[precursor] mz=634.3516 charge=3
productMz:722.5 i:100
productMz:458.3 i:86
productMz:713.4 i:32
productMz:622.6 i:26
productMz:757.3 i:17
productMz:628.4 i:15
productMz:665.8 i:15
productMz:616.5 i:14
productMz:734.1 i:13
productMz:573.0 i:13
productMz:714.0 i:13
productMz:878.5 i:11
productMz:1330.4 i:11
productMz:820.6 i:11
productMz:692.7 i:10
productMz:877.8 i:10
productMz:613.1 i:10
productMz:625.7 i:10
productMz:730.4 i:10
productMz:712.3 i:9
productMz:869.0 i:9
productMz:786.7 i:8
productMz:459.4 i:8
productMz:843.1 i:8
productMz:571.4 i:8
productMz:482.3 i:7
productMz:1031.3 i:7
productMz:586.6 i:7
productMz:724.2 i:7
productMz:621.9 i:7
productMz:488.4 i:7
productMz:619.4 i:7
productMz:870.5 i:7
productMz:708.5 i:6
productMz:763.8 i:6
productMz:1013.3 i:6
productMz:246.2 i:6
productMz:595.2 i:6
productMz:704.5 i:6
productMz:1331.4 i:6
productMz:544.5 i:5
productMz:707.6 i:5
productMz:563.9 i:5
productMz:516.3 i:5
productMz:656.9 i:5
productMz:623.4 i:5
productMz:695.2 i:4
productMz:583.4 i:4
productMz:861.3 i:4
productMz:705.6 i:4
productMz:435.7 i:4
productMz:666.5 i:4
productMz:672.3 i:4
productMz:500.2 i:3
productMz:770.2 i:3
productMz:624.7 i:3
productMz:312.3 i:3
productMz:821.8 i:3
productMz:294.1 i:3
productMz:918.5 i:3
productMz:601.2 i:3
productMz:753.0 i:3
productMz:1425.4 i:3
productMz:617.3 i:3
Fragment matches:
- y(2), 246.2
- y(4), 458.3
- y(5), 571.4
- y(6), 628.4
- y(7), 757.3
- y(8), 870.5
- y(8)^2, 435.7
- y(13)^2, 692.7
- y(15)^2, 786.7
- b(7), 730.4
- b(8), 861.3
- b(9), 918.5
- b(10)^2, 516.3
- b(11)^2, 573.0
- b(13)^2, 665.8
- b(14)^2, 722.5
- b(17)^2, 878.5
- y(14)-H2O^2, 734.1
- b(5)-H2O, 500.2
- b(7)-H2O, 712.3
- b(11)-H2O^2, 563.9
- b(13)-H2O^2, 656.9
- b(14)-H2O^2, 713.4
- b(17)-H2O^2, 869.0
- y(4) isotope, 459.4
Peptide candidates:
1. ETVSTLVMGILEGLPDVK (0.99)
Modified residues: none | Formula: C84H145N19O28S | Calculated monoisotopic mass: 1900.0227 Da | Precursor error: +5.4 ppm | Explained intensity: 61% | Backbone bonds with an ion: 12 of 17 | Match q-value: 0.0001

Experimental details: Species listed for the study: Bathymodiolus thermophilus and Bathymodiolus azoricus. Sample details: material: gill tissue. Cleavage enzyme: trypsin. Fragment masses are of low resolution, good to about 0.5 m/z.